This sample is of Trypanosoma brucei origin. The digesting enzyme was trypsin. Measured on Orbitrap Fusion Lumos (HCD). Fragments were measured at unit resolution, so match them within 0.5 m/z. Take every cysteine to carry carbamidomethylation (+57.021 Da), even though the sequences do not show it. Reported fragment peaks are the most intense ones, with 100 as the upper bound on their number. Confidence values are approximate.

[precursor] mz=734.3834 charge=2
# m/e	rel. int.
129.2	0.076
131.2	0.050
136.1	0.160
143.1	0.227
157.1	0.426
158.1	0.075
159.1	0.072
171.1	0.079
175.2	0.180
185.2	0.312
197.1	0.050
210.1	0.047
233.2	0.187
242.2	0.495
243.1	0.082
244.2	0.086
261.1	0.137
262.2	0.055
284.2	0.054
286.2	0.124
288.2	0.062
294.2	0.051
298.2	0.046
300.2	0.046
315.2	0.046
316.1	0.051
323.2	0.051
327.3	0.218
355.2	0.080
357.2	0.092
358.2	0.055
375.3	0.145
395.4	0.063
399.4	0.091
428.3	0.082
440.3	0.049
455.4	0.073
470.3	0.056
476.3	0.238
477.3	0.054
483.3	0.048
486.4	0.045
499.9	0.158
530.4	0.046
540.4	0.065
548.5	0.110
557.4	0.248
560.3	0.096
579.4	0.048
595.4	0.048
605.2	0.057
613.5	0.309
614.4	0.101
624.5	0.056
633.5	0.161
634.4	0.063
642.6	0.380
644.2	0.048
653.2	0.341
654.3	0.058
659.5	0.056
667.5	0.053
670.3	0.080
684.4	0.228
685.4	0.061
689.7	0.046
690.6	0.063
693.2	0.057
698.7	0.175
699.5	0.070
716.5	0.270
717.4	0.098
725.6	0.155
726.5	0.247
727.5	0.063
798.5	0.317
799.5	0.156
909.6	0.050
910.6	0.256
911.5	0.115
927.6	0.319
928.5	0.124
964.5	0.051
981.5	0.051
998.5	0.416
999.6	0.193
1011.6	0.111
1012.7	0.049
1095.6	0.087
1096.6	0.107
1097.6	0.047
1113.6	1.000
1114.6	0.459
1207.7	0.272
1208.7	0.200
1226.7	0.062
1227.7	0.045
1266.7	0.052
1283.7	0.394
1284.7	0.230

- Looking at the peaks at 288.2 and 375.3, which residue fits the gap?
  Taking the difference yields 87.1, in agreement with serine (S), residue mass 87.0.

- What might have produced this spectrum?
  ALGIDAENAHTSIR (99%)

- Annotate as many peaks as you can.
  a2 or y1-H2O (157.1), y1 (175.2), b2 (185.2), b3 (242.2), y2 (288.2), a4 (327.3), b4 (355.2), y3-H2O (357.2), y3 (375.3), b5 (470.3), y4 (476.3), y4 13C (477.3), y9++ (499.9), y10-H2O++ (548.5), y10++ (557.4), y5-H2O (595.4), y5 (613.5), y5 13C (614.4), y12-H2O++ (633.5), y12++ (642.6), y6-NH3 (667.5), b7 (670.3), y6 (684.4), y6 13C (685.4), parent-H2O++ (725.6), y7 (798.5), y7 13C (799.5), y8-H2O (909.6), y8-NH3 (910.6), y8-NH3 13C (911.5), y8 (927.6), y8 13C (928.5), a10 (964.5), y9-NH3 (981.5), y9 (998.5), y9 13C (999.6), y10-H2O (1095.6), y10-NH3 (1096.6), y10-NH3 13C (1097.6), y10 (1113.6), y10 13C (1114.6), y11 (1226.7), y11 13C (1227.7), y12-NH3 (1266.7), y12 (1283.7), y12 13C (1284.7)

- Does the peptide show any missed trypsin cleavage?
  No site was missed.

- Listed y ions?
  y1, y2, y3, y4, y5, y6, y7, y8, y9, y10, y11 and y12.

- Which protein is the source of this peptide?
  cysteine desulfurase (Tb11.55.0013, Q386Y7), residues 376 to 389.